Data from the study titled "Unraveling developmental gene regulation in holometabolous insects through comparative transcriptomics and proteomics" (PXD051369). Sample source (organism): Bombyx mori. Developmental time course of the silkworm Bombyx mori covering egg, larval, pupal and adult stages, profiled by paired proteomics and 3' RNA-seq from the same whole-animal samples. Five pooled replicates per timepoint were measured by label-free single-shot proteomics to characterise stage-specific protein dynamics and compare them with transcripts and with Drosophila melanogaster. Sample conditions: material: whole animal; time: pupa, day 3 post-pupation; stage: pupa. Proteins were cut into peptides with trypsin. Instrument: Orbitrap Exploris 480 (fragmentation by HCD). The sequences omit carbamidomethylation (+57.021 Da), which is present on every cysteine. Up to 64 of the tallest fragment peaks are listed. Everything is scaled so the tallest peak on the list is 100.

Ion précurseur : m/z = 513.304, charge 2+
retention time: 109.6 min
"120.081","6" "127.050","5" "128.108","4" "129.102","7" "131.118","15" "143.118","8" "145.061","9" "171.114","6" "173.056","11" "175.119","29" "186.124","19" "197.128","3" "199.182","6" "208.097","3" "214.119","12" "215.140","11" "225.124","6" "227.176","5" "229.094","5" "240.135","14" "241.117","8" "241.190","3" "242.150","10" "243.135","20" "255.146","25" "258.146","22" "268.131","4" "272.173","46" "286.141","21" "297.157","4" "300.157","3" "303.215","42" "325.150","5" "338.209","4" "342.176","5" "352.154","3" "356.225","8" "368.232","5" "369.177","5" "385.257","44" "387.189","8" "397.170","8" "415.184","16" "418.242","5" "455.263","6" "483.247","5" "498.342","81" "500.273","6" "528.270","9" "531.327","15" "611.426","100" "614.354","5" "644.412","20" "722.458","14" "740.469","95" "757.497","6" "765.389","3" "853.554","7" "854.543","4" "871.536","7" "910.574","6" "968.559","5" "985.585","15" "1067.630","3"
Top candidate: N(deam)GLELLLPR - very strong, 99%
Modifications: deamidation on N1; Calculated monoisotopic mass: 1024.5917 Da; Bonds covered: 8 of 8; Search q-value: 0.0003; Protein: Adenylosuccinate lyase (A0A8R1WLQ0); Position in protein: 131-139; Protein's organism: Bombyx mori; Observed mass: 1024.593 Da
Assigned peaks:
GL-CO internal 143.118
a2 145.061
GL internal 171.114
b2 173.056
y1 175.119
LL-CO internal 199.182
LE-CO internal 215.140
LE-H2O internal 225.124
LL internal 227.176
LE internal 243.135
y2-NH3 255.146
a3 258.146
b3-H2O 268.131
y2 272.173
b3 286.141
GLE internal 300.157
y3-NH3 368.232
y3 385.257
a4 387.189
b4-H2O 397.170
b4 415.184
y4 498.342
a5 500.273
b5 528.270
y5 611.426
y6-H2O 722.458
y6 740.469
y7 853.554
y8 910.574